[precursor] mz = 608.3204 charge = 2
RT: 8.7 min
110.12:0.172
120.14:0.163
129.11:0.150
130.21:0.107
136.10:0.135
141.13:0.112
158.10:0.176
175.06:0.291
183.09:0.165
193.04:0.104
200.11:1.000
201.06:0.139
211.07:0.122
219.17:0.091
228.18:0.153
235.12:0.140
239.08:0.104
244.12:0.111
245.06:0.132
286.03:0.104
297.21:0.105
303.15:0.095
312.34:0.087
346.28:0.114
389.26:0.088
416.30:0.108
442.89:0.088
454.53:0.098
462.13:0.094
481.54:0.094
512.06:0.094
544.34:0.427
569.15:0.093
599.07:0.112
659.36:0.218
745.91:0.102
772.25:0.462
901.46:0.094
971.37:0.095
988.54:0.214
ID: NLSELDQIQR
Match confidence: 0.99
Modifications: none | Formula: C50H86N16O19 | Theoretical neutral mass: 1214.6255 Da | Mass error: +0.6 ppm | Share of listed intensity explained: 53% | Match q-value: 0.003 | Measured neutral mass: 1214.626 Da | Residues the ladder does not order: N1-L2
Labelled peaks:
158.10	y1-NH3+
175.06	y1+
200.11	a2+
211.07	b2-NH3+
228.18	b2+
297.21	b3-H2O+
303.15	y2+
416.30	y3+
544.34	y4+
659.36	y5+
772.25	y6+
901.46	y7+
988.54	y8+

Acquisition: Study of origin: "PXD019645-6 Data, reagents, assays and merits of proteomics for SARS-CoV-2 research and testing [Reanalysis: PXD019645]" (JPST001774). The peptides come from proteins digested with trypsin. The measurements were made on Orbitrap Fusion Lumos. Fragment masses are of low resolution, good to about 0.5 m/z.